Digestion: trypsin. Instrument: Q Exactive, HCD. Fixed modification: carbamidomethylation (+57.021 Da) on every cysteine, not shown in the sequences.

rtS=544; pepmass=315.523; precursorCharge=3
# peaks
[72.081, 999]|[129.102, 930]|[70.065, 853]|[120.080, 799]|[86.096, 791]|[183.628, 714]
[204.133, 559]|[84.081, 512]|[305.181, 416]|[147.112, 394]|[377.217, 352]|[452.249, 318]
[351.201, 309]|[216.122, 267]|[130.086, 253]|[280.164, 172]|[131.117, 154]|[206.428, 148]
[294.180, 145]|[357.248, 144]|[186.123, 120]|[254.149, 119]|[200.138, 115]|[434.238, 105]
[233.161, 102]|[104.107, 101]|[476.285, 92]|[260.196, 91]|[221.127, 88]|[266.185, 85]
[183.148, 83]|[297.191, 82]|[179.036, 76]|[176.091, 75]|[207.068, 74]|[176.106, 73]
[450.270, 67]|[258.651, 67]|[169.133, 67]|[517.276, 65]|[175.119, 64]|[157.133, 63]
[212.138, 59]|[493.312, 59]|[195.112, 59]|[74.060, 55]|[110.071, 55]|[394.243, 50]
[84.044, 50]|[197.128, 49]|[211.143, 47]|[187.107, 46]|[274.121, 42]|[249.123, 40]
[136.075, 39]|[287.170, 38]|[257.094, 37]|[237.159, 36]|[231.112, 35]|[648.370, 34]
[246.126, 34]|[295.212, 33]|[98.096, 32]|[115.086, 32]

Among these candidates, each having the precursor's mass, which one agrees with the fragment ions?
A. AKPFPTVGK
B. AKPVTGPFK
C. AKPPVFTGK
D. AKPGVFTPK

Answer C: AKPPVFTGK. Matched b and y fragment ions: 6 for A, 6 for B, 10 for C and 6 for D.

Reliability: 0.99
Identified fragments:
| m/z | ion |
|---|---|
| 70.065 | immonium P |
| 72.081 | immonium V |
| 74.060 | y1²⁺ |
| 84.081 | immonium K-NH3 |
| 120.080 | immonium F |
| 129.102 | y1-H2O |
| 130.086 | y1-NH3 |
| 147.112 | y1 |
| 169.133 | int(PV-CO) |
| 186.123 | y2-H2O |
| 187.107 | y2-NH3 |
| 195.112 | int(PP) |
| 197.128 | int(PV) |
| 200.138 | b2 |
| 204.133 | y2 |
| 221.127 | int(FT-CO) |
| 231.112 | int(FT-H2O) |
| 249.123 | int(FT) |
| 280.164 | b3-NH3 |
| 287.170 | y3-H2O |
| 294.180 | int(PPV) |
| 297.191 | b3 |
| 305.181 | y3 |
| 377.217 | b4-NH3 |
| 394.243 | b4 |
| 434.238 | y4-H2O |
| 452.249 | y4 |
| 476.285 | b5-NH3 |
| 493.312 | b5 |
| 648.370 | y6 |